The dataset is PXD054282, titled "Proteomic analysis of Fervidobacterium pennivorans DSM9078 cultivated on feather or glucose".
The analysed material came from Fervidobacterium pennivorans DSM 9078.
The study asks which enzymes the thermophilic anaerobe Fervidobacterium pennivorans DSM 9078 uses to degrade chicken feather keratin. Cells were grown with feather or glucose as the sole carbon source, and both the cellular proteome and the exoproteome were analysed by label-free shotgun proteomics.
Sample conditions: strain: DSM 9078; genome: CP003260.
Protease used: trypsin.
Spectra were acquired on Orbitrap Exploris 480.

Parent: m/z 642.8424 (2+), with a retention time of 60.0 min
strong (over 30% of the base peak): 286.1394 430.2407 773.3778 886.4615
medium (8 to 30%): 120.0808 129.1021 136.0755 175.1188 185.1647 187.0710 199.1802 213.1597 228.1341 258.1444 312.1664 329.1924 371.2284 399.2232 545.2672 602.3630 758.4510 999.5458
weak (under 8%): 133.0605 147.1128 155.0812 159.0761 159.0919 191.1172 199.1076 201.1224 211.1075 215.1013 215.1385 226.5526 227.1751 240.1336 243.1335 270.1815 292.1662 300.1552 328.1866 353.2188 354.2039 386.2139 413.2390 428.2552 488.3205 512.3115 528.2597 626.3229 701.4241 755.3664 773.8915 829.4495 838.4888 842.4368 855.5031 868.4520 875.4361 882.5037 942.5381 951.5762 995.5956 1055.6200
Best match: ADVILEVDTPGR
Match probability: 99%
Alternative assignments: none
Mods: none
Molecular formula: C55H93N15O20
Calculated mass: 1283.6721 Da
Backbone bonds with an ion: 8 of 11
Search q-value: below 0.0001
From protein: DUF3798 domain-containing protein (Ferpe_1690, H9UE05)
Taxon: Fervidobacterium pennivorans
Order taken from the database: A1-D2, E6-V7, P10-G11
Annotated peaks: 155.08 is PG internal, 159.08 is a2, 175.12 is y1, 185.16 is VI-CO internal, 187.07 is b2, 199.11 is TP internal, 199.18 is IL-CO internal, 213.16 is VI internal, 215.10 is DV internal, 215.14 is LE-CO internal, 227.18 is IL internal, 243.13 is LE internal, 258.14 is a3, 286.14 is b3, 312.17 is y3-NH3, 328.19 is DVI internal, 329.19 is y3, 371.23 is a4, 399.22 is b4, 430.24 is y4, 512.31 is b5, 545.27 is y5, 626.32 is y6-H2O, 755.37 is y7-H2O, 773.38 is y7, 868.45 is y8-H2O, 886.46 is y8, 999.55 is y9